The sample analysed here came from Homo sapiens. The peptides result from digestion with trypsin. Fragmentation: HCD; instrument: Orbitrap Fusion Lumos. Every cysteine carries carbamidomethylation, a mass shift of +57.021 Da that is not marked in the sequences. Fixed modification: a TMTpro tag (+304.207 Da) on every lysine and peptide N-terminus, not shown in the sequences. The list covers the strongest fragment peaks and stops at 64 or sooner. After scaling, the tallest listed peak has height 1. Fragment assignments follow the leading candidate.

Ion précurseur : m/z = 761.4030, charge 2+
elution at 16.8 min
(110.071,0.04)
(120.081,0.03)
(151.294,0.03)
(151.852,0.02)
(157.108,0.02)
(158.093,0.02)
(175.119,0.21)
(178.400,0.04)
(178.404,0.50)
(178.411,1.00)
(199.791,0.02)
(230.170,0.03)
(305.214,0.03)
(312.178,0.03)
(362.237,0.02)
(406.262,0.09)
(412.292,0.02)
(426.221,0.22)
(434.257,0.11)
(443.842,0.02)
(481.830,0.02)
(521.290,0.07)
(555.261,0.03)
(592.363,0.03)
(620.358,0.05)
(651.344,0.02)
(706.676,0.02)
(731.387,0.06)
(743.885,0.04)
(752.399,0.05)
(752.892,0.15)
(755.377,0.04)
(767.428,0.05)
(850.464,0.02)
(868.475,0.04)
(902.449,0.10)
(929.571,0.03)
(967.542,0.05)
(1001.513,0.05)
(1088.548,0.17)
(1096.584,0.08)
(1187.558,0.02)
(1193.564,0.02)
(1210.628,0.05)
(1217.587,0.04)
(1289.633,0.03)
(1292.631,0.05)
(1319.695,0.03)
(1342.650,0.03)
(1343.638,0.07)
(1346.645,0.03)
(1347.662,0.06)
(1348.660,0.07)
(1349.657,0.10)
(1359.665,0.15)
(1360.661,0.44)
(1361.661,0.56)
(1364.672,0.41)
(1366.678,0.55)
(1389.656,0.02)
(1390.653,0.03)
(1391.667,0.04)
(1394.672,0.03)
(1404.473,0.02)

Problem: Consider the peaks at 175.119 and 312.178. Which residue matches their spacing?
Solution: Measured gap 137.059 versus residue mass 137.059: a match to histidine (H).

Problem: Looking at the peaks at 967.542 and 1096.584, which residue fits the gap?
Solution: Peak-to-peak difference 129.042; matches glutamate (E), residue mass 129.043.

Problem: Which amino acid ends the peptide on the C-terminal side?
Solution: Arginine [R].

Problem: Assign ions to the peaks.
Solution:
m/z 110.071: Imm-H
m/z 120.081: Imm-F
m/z 157.108: y1-H2O+
m/z 158.093: y1-NH3+
m/z 175.119: y1+
m/z 305.214: intact tag
m/z 312.178: y2+
m/z 406.262: a1+
m/z 426.221: y4+
m/z 434.257: b1+
m/z 521.290: b2+
m/z 555.261: y5+
m/z 592.363: a3+
m/z 620.358: b3+
m/z 752.399: precursor-H2O++
m/z 752.892: precursor-NH3++
m/z 755.377: y7+
m/z 767.428: b4+
m/z 850.464: b5-H2O+
m/z 868.475: b5+
m/z 902.449: y8+
m/z 967.542: b6+
m/z 1001.513: y9+
m/z 1088.548: y10+
m/z 1096.584: b7+
m/z 1210.628: b9+

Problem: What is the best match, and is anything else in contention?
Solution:
#1 ESVFTVEGGHR (almost certain)

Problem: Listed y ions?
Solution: y1, y2, y4, y5, y7, y8, y9 and y10.

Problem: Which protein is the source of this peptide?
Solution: Prohibitin-2 (PHB2, Q99623), residues 38 to 48.

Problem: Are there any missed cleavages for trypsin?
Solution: No site was missed.

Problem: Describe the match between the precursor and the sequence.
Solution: The expected m/z is 761.4027, making the error +0.4 ppm.